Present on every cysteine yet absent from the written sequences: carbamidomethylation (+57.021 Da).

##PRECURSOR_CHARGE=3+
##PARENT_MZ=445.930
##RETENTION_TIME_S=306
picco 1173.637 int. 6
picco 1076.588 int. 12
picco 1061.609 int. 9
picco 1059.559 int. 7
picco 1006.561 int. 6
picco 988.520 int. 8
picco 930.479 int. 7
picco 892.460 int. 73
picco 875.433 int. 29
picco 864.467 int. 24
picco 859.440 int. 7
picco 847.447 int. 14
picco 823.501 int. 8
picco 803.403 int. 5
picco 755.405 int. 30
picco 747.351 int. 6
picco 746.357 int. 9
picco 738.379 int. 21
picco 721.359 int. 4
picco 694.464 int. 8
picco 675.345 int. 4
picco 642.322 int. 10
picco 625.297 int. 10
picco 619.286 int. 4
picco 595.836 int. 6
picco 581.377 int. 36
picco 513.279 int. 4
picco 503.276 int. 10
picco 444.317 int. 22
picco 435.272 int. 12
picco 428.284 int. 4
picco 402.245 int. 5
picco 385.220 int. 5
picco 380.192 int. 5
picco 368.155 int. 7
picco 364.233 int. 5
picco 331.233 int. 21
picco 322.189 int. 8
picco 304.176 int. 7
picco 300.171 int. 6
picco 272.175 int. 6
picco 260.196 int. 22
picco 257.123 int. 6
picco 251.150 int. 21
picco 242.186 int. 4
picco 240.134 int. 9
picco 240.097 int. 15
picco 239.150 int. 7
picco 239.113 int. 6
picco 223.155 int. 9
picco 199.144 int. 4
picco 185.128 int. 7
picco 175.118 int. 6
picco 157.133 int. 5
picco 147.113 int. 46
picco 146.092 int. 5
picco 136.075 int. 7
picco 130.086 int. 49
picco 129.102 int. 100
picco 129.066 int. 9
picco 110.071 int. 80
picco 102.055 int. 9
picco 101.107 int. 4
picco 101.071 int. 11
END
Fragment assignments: {"y(1)": 147.11, "y(2)": 260.20, "y(3)": 331.23, "y(4)": 444.32, "y(5)": 581.38, "y(6)": 694.46, "y(7)": 823.50, "b(3)": 385.22, "b(4)": 513.28, "b(5)": 642.32, "b(6)": 755.41, "b(7)": 892.46, "b(8)^2": 503.28, "b(9)": 1076.59, "y(1)-H2O": 129.10, "y(1)-NH3": 130.09, "y(2)-H2O": 242.19, "y(9)-H2O": 1061.61, "y(10)-NH3^2": 595.84, "b(2)-H2O": 239.15, "b(2)-NH3": 240.13, "b(5)-NH3": 625.30, "b(6)-NH3": 738.38, "b(7)-NH3": 875.43, "b(8)-NH3": 988.52, "b(9)-NH3": 1059.56, "a(1)": 101.11, "a(7)": 864.47, "internal LA-CO": 157.13, "internal LA": 185.13, "internal LH-CO": 223.16, "internal LH": 251.15, "internal QQ": 257.12, "internal HLA": 322.19, "internal LHL": 364.23, "internal ELH": 380.19, "internal LHLA": 435.27, "Imm-Q": 101.07, "Imm-E": 102.06, "Imm-H": 110.07}
Ranked matches:
#1 KQQQELHLALK	99%
Mods: none
Explained intensity: 83%
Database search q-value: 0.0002
Precursor neutral mass: 1334.768 Da

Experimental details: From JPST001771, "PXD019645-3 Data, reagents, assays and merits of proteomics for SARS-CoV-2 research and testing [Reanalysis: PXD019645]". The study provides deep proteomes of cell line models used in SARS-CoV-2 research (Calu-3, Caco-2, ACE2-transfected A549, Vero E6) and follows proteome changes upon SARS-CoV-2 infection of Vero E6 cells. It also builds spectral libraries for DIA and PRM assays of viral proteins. Experimental condition: material: cells. enzyme=trypsin. The measurements were made on Orbitrap Fusion Lumos.